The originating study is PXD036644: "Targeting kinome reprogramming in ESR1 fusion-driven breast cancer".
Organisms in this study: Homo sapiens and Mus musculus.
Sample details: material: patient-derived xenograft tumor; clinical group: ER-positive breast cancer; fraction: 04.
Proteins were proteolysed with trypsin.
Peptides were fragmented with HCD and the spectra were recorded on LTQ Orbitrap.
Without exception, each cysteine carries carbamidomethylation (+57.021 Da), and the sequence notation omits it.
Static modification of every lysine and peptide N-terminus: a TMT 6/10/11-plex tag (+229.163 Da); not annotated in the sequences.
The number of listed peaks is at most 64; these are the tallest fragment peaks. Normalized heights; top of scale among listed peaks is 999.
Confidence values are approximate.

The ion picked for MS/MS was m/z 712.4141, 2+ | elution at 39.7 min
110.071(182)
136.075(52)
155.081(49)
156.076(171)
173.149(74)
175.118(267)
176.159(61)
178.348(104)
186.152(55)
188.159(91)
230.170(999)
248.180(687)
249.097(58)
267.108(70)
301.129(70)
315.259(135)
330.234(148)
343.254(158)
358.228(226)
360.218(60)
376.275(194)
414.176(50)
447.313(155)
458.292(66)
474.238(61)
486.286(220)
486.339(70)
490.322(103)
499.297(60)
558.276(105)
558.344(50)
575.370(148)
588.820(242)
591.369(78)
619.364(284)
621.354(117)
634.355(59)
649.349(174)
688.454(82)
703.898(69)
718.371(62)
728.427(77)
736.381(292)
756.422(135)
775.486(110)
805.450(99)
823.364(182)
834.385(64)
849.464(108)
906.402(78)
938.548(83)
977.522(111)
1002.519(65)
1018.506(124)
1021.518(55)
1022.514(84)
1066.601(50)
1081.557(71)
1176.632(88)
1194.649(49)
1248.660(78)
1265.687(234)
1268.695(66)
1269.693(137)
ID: QQYSIQAK
Posterior probability: 99%
Elemental formula: C58[13C]8H108N14[15N]2O18 | Bonds covered: 7 of 7 | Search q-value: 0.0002
What each peak is: y1 = 376.275; y2 = 447.313; y3 = 575.370; y4 = 688.454; y5 = 775.486; y6 = 938.548; y7 = 1066.601; b1 = 358.228; b2 = 486.286; b3 = 649.349; b4 = 736.381; b5 = 849.464; b6 = 977.522; y3-NH3 = 558.344; b4-H2O = 718.371; a1 = 330.234; a2 = 458.292; a3 = 621.354; parent-NH3^2+ = 703.898; immonium Y = 136.075; cleaved tag = 230.170